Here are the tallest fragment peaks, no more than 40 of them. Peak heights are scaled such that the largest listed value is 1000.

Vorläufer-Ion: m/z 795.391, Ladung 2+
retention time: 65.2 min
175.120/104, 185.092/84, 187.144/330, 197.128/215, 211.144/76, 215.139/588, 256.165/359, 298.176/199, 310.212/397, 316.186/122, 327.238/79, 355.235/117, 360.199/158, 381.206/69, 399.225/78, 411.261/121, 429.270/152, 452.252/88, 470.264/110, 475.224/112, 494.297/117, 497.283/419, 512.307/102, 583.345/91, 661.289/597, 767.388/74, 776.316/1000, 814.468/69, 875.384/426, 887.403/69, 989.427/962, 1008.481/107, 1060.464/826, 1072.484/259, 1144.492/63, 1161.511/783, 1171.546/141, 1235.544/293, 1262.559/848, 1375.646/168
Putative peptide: LTITTANVDGEDNAR (confidence 99%)
Monoisotopic mass: 1588.7693 Da
Neutral mass: 1588.767 Da
Order not shown by the fragments: L1-T2, G10-E11, N13-A14
Peak labels: 175.120 y1, 187.144 a2, 197.128 b2-H2O, 215.139 b2, 298.176 internal TIT-H2O, 310.212 b3-H2O, 316.186 internal TIT, 360.199 y3, 411.261 b4-H2O, 429.270 b4, 475.224 y4, 512.307 b5-H2O, 583.345 b6-H2O, 661.289 y6, 776.316 y7, 814.468 b8, 875.384 y8, 989.427 y9, 1060.464 y10, 1144.492 y11-NH3, 1161.511 y11, 1262.559 y12, 1375.646 y13
Probably co-isolated: AALVYGQM[+15.9949]NEPPGAR (2+, m/z 795.39): 256.165 b3, 355.235 b4, 497.283 y5, 887.403 y8, 1072.484 y10, 1235.544 y11

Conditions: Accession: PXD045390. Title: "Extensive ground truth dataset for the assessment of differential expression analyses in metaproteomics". Peptides were produced with trypsin as the protease. For these measurements the instrument was Orbitrap Exploris 480 and fragmentation was done by HCD.